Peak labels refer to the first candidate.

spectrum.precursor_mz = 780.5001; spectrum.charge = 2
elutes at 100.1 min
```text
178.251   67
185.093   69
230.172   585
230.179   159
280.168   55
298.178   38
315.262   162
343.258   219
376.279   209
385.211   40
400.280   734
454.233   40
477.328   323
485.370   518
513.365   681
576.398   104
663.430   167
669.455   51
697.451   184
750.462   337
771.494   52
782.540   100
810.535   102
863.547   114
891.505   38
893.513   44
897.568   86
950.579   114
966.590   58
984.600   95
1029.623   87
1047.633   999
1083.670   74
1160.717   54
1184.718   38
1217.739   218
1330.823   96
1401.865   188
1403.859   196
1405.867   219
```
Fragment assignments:
- y1 +K(tmt), 376.28
- y2 +T, 477.33
- y3 +V, 576.40
- y4 +S, 663.43
- y5 +S, 750.46
- y6 +I, 863.55
- y7 +S, 950.58
- y8 +P, 1047.63
- y9 +L, 1160.72
- y10 +G, 1217.74
- b1 +(tmt)-L, 343.26
- b2 +G, 400.28
- b3 +L, 513.37
- b5 +PS, 697.45
- b6 +I, 810.54
- b7 +S, 897.57
- b8 +S, 984.60
- b9 +V, 1083.67
- b10 +T, 1184.72
- y8-18, 1029.62
- b8-18, 966.59
- a1, 315.26
- a3, 485.37
- a5, 669.46
- a6, 782.54
- prec-18^2, 771.49
- internal PS, 185.09
- internal LPS-18, 280.17
- internal LPS, 298.18
- internal PSIS, 385.21
- cleaved tag, 230.17
What it could be:
1. (tmt)-LGLPSISSVTK(tmt), probability 99%
Modifications: a TMT 6/10/11-plex tag on the N-terminus and a TMT 6/10/11-plex tag on K11
Elemental formula: C65[13C]8H128N14[15N]2O20
Calculated monoisotopic mass: 1558.9700 Da
Error: +10.0 ppm
Explained intensity: 86%
Precursor neutral mass: 1558.986 Da
Residues whose order the peaks leave open: none

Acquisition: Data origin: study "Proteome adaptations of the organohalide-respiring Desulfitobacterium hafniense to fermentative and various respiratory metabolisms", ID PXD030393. The sample is from Desulfitobacterium hafniense DCB-2. Recorded for this sample: strain: DCB-2; material: cells; extract: OFF-Gel peptide fraction; fraction: 12. Proteins were subjected to digestion with trypsin. The instrument in this experiment was Orbitrap Fusion Lumos; ions were fragmented by HCD.